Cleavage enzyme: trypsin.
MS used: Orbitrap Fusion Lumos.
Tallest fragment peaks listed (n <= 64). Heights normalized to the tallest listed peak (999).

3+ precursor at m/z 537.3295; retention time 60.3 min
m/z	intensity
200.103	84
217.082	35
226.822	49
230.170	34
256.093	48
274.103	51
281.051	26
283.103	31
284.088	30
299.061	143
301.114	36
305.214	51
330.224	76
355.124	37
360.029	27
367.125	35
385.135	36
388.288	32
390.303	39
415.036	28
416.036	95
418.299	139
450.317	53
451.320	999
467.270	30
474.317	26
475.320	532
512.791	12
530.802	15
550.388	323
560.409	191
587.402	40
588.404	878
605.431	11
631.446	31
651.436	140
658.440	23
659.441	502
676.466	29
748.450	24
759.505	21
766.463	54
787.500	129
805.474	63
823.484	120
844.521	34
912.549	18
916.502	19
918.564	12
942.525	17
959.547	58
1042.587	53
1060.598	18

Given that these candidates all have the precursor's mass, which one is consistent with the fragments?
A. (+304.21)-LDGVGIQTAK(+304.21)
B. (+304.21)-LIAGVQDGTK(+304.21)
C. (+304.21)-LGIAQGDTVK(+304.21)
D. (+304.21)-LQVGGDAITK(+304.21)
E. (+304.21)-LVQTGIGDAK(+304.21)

The answer is C. Matched b and y fragment ions: 2 for A, 3 for B, 13 for C, 2 for D and 2 for E.

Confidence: 99%
Fragment assignments:
y1	451.320
y2	550.388
y3	651.436
y4	766.463
y5	823.484
b1	418.299
b2	475.320
b3	588.404
b4	659.441
b5	787.500
b6	844.521
b7	959.547
b8	1060.598
y4-H2O	748.450
y5-H2O	805.474
y6-H2O++	467.270
b7-NH3	942.525
b8-H2O	1042.587
a1	390.303
a3	560.409
a4	631.446
a5	759.505
internal AQ	200.103
internal DT	217.082
internal GDT-H2O	256.093
internal GDT	274.103
internal QGD	301.114
tag ion	305.214